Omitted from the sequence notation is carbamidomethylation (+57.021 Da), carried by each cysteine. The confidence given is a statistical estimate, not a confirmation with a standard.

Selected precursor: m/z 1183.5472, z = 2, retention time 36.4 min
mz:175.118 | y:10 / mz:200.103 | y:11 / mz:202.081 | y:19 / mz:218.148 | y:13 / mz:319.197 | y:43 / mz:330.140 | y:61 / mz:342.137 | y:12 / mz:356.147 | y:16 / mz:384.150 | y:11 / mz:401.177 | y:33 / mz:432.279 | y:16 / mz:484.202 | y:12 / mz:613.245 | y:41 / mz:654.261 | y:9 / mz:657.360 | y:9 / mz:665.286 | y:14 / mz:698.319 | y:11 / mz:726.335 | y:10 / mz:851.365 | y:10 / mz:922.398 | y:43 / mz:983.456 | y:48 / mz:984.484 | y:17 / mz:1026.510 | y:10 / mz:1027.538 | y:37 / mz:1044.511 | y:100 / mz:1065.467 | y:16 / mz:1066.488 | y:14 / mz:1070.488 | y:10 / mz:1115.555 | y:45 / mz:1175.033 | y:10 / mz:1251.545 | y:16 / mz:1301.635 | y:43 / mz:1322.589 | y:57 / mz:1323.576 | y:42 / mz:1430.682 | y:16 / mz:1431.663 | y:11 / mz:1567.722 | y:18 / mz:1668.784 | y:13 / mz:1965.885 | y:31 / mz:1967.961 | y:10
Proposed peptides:
1. SNQAPAETHEWAPEEQELTAK	0.99
Modifications: none
Chemical formula: C101H152N28O38
Calculated monoisotopic mass: 2365.0822 Da
Precursor mass error: -1.0 ppm
Intensity explained: 73%
Protein match: Uncharacterized protein (PHATRDRAFT_49053, B7G9C2)
Measured neutral mass: 2365.080 Da
Stretches of unproven order: S1-N2, P5-E7, P13-E17, A20-K21
Fragment annotation: y9 = 1044.511; b3 = 330.140; b12 = 1322.589; y17^2 = 983.456; y10 = 1115.555; y11 = 1301.635; y3 = 319.197; int(PEEQE) = 613.245; b4 = 401.177; y17 = 1965.885; b2 = 202.081; y13 = 1567.722; b10 = 1065.467; y4 = 432.279; b11 = 1251.545; y12 = 1430.682; int(PAETHE) = 665.286; y14 = 1668.784; y2 = 218.148; int(PEEQ) = 484.202; b4-17 = 384.150; b7 = 698.319; int(QA) = 200.103; precursor-17^2 = 1175.033; y9-18 = 1026.510

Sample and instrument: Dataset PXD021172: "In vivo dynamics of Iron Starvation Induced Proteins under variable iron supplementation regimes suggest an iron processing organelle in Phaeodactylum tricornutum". organism=Phaeodactylum tricornutum. The sample: material: cells. Digested with trypsin. The instrument used was Q Exactive Plus.